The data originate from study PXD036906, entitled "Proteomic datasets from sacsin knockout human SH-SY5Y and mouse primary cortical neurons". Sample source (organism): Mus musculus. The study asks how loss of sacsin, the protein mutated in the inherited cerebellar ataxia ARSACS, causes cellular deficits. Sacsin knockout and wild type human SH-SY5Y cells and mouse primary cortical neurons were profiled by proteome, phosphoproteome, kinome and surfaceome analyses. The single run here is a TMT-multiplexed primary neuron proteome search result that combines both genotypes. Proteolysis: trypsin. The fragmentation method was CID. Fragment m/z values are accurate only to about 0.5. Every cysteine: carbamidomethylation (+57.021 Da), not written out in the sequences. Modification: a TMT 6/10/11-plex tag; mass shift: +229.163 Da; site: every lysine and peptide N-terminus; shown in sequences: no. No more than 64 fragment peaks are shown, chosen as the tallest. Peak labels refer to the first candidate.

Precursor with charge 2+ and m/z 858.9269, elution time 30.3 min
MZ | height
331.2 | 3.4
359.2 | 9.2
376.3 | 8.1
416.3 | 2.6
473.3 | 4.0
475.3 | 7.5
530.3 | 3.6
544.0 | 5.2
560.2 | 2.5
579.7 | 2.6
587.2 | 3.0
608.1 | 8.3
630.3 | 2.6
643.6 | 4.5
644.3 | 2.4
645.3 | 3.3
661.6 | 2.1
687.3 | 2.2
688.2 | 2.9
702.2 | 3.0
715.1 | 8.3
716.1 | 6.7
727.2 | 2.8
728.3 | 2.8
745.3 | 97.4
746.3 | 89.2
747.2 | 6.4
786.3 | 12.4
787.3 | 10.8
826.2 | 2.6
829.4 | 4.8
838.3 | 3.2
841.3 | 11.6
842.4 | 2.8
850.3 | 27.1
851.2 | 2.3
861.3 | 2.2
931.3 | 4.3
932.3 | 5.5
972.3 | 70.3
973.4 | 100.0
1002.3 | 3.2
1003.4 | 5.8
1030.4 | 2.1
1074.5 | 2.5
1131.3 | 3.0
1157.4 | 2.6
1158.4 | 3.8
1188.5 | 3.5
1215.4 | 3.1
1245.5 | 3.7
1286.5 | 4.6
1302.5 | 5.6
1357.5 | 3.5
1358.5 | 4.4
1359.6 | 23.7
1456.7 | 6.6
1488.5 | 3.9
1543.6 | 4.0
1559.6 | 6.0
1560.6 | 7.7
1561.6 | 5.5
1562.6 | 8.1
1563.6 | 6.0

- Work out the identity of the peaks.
  y6+ (560.2), y8+ (688.2), y9+ (745.3), y11+ (931.3), y12+ (1002.3), y18+ (1358.5), b1+ (359.2), b3+ (473.3), b4+ (530.3), b5+ (587.2), b6+ (644.3), b7+ (715.1), b8+ (786.3), b10+ (972.3), b13+ (1157.4), y9-H2O+ (727.2), y9-NH3+ (728.3), a1+ (331.2), a7+ (687.3), a9+ (829.4)

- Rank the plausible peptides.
  EGGGGGAAADGGAGAAVSR
Certainty: 99%

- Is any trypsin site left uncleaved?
  None were missed.

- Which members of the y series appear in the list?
  y6, y8, y9, y11, y12 and y18.